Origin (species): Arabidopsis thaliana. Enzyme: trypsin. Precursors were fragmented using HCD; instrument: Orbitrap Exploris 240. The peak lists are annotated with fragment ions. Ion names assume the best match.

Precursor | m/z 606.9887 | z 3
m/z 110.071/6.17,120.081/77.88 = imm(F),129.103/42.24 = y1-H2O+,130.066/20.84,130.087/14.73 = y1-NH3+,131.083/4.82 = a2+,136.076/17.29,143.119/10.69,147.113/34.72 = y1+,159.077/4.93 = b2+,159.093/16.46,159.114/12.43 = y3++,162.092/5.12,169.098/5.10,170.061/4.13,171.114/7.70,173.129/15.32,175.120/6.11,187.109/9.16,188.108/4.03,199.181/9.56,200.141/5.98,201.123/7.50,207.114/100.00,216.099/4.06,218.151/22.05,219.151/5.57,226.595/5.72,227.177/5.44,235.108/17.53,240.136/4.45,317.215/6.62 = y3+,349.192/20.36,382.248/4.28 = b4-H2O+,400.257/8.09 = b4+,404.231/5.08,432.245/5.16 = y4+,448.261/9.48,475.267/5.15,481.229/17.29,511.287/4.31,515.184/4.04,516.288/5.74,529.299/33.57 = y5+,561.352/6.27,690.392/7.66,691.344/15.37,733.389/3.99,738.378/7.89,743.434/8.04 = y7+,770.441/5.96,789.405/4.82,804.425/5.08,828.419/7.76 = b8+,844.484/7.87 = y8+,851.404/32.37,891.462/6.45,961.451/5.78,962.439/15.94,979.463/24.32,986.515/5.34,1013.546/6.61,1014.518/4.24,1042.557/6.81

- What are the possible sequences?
  ASKLPESDFTTLPN[Deamidated]GLK [very strong]

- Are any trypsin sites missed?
  Total missed: 1 (after K3).

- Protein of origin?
  Peptidyl-prolyl cis-trans isomerase FKBP16-4, chloroplastic (FKBP16-4, Q9SR70), residues 92 to 108 (shared; other genes: 1).